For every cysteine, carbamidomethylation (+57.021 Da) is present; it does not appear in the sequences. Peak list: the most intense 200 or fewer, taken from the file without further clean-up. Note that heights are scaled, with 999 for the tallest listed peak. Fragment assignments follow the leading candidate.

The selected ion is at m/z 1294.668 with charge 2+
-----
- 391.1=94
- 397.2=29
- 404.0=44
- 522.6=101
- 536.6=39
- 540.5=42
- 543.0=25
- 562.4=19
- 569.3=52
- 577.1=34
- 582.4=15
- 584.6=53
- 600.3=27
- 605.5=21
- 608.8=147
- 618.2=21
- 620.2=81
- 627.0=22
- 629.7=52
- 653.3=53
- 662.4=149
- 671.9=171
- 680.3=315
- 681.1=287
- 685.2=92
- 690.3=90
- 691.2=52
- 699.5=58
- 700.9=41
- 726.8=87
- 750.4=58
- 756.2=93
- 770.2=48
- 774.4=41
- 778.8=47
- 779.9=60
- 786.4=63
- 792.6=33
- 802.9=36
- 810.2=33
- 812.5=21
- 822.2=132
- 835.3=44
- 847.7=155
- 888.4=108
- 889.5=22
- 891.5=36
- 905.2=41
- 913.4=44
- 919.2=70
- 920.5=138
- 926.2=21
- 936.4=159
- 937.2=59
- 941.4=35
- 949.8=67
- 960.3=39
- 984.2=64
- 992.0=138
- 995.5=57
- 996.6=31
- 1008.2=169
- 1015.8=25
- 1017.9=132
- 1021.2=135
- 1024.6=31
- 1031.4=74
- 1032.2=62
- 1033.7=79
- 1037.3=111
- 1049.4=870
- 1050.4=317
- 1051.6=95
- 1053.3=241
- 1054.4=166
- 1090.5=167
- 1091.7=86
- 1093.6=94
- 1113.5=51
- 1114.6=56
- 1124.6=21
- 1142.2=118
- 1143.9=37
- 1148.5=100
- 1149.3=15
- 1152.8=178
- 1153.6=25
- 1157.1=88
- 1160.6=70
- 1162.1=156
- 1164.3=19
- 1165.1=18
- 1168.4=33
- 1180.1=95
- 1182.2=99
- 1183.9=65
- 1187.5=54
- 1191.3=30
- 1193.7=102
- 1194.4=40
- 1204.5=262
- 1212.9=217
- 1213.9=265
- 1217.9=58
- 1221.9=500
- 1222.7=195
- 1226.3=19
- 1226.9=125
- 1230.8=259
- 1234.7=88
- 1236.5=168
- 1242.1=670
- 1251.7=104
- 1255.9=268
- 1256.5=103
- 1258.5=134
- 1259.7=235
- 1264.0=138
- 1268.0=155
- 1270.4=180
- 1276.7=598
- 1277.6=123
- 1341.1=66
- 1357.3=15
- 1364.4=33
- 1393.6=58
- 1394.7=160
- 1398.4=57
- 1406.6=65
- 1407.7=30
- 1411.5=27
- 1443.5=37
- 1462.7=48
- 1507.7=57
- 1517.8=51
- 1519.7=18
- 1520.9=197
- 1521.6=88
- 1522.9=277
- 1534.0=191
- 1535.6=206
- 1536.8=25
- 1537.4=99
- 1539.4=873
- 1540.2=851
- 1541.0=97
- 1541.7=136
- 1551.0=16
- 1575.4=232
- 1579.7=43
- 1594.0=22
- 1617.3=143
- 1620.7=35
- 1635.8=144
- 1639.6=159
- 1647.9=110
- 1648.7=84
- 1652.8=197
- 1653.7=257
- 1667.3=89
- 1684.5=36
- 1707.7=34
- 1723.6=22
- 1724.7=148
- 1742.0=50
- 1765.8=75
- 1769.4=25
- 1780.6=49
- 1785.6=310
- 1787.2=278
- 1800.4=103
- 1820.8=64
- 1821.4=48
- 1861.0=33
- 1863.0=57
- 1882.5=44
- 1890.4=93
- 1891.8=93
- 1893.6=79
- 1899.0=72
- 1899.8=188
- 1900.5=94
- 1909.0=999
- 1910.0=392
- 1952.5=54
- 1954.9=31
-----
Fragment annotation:
b6 680.3
y6 690.3
y6 13C 691.2
b9-NH3 919.2
b9 936.4
b10-H2O 1031.4
b10 1049.4
b10 13C 1050.4
y9 1053.3
y9 13C 1054.4
y21 2+ 1162.1
b22 2+ 1221.9
b12-NH3 1258.5
b13 1406.6
b13 13C 1407.7
y13-H2O 1521.6
b14 1535.6
b14 13C 1536.8
y13 1539.4
y13 13C 1540.2
y14 1652.8
b16 1785.6
y17-NH3 1891.8
b17 1899.0
y17 1909.0
y17 13C 1910.0
Ranking:
1. HKLVSDGQALPEMEIHLQTNAEK (high, 99%)
Explained intensity: 33%
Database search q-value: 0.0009
Precursor neutral mass: 2587.321 Da
Residues whose order the peaks leave open: H1-K2, L3-D6, G7-A9, P11-M13, I15-H16, Q18-E22

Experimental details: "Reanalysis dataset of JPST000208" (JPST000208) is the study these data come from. Species of origin: Homo sapiens. Recorded for this sample: material: cultured cells; health: colorectal cancer; mixed cell lines: SW480 (non-metastatic) and SW620 (metastatic). enzyme=trypsin. The data come from LTQ Orbitrap Velos. Fragment masses are of low resolution, good to about 0.5 m/z.